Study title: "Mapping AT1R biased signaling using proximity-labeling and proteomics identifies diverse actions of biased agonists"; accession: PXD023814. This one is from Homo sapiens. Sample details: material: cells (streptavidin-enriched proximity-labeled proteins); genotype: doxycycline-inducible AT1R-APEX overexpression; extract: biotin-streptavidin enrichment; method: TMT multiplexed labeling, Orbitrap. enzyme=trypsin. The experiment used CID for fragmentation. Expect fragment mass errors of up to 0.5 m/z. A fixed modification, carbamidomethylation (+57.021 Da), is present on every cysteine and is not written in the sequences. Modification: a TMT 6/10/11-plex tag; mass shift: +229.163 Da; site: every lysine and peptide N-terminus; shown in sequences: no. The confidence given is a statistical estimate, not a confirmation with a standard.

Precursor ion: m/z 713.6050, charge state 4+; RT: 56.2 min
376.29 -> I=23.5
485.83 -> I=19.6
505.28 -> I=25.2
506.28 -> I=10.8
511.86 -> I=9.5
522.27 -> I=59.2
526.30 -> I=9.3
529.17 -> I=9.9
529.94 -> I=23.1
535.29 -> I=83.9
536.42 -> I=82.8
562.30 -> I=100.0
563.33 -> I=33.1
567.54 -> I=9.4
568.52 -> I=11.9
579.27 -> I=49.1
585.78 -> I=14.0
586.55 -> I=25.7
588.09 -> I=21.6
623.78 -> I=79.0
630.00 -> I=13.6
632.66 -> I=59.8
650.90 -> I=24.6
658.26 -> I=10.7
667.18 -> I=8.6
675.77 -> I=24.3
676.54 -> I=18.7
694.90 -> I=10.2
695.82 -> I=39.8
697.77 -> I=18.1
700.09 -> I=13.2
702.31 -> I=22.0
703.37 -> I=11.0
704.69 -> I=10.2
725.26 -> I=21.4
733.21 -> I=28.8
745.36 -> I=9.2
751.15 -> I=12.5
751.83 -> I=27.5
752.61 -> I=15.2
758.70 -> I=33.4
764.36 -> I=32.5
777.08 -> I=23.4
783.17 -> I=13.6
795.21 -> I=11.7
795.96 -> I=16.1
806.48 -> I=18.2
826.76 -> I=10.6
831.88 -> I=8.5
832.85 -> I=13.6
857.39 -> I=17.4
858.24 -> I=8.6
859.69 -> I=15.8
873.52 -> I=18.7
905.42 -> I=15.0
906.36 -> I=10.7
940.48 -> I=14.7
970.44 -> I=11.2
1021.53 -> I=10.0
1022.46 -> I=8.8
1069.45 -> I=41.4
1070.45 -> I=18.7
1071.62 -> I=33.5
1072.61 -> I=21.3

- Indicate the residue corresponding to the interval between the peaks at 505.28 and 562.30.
  The gap amounts to 57.02; the matching residue is glycine (G) at residue mass 57.02.

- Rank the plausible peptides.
  DMNLTGCLESGGSEEPGGIGVGEK (confident, 99%)

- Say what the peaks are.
  376.29 y_1, 505.28 y_2, 506.28 y_2 isotope, 562.30 y_3, 563.33 y_3 isotope, 795.21 y_15++, 859.69 y_16++, 905.42 b_15++, 1021.53 b_7

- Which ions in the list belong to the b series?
  b7 and b15.

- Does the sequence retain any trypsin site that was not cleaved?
  Zero missed sites.